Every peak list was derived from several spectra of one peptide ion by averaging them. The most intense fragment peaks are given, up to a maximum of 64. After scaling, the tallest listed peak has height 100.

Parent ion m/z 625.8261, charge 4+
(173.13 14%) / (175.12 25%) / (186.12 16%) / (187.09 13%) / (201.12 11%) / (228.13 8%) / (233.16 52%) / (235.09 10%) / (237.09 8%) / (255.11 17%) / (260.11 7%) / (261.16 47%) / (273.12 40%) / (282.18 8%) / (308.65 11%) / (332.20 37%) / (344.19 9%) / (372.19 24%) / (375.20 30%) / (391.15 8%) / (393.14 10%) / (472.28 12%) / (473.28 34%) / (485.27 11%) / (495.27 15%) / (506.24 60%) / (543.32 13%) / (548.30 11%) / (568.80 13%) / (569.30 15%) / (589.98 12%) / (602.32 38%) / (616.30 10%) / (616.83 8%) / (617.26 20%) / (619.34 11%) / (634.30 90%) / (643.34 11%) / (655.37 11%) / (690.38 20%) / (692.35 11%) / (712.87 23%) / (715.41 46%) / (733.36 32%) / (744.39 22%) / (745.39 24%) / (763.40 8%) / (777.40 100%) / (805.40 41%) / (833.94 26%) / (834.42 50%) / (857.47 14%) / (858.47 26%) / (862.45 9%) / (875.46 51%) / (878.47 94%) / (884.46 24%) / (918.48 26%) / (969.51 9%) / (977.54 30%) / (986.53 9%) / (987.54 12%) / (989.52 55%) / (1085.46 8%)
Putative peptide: AVIKGETAT[Carbamidomethyl]RPQDEITVQMAER [highly likely]
Modified residues: carbamidomethylation on T9
Chemical formula: C104H178N32O37S
Explained intensity: 36%
Cleavages seen: 8 of 21
From protein: Exoribonuclease 2 (rnb, P30850)
Order not shown by the fragments: A1-D13, A20-E21
Peak assignments: 777.40 = b14++; 634.30 = y5; 506.24 = y4; 875.46 = b16-H2O++; 733.36 = y6; 375.20 = y3; 833.94 = b15++; 175.12 = y1; 884.46 = b16++; 712.87 = b13++; 617.26 = y5-NH3; 186.12 = internal KG; 173.13 = internal TV-CO; 589.98 = b16+++; 308.65 = y5-H2O++; 201.12 = internal TV; 228.13 = internal VQ; 260.11 = internal QM

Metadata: The origin of the sample is Escherichia coli. Fragmentation type: HCD.